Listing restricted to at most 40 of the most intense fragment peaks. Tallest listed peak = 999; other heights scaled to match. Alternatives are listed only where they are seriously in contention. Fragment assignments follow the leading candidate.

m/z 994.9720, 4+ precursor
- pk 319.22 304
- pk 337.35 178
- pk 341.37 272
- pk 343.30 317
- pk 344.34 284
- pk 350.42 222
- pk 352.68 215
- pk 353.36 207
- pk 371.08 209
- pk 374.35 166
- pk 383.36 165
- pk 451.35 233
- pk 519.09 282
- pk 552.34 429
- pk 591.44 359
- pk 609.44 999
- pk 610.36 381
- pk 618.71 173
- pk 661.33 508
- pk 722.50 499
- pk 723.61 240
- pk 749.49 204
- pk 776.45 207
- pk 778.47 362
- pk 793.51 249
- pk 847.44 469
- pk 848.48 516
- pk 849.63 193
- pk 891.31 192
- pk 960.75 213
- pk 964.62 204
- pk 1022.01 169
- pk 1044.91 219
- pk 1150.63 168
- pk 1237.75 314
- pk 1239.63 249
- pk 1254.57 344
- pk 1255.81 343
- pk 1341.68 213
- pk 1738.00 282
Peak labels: y1 +K[iTRAQ8plex] 451.35 | y2 +T 552.34 | y3 +G 609.44 | y4 +I 722.50 | y5 +A 793.51 | y11++ 749.49 | y23+++ 960.75 | b2 +[Acetyl]-M[Oxidation]E 319.22 | b4 +AE 519.09 | b6 +AA 661.33 | b8 +DA 847.44 | b17 1738.00 | y3-H2O 591.44 | b7 or y5-NH3 776.45 | b12 or y9 1254.57 | y3 isotope 610.36 | y4 isotope 723.61
Suggested sequence: [Acetyl]-M[Oxidation]EAEAADAPPGRVEAALSC[Carbamidomethyl]FSFNQDC[Carbamidomethyl]TSLAIGTK[iTRAQ8plex]
P(correct): 90%
Calculated monoisotopic mass: 3975.8596 Da
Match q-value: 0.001
Residues whose order the peaks leave open: M1-E2, A3-E4, D7-A8, P9-G11, R12-L17, S18-N23, Q24-L29

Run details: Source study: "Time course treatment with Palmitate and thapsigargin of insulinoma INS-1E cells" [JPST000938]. This one is from Rattus rattus. Experimental condition: material: INS-1E insulinoma cells; strain: INS-1E. The proteins underwent trypsin digestion. How were the spectra acquired? On LTQ Orbitrap Velos, using CID. Fragment m/z values are accurate only to about 0.5.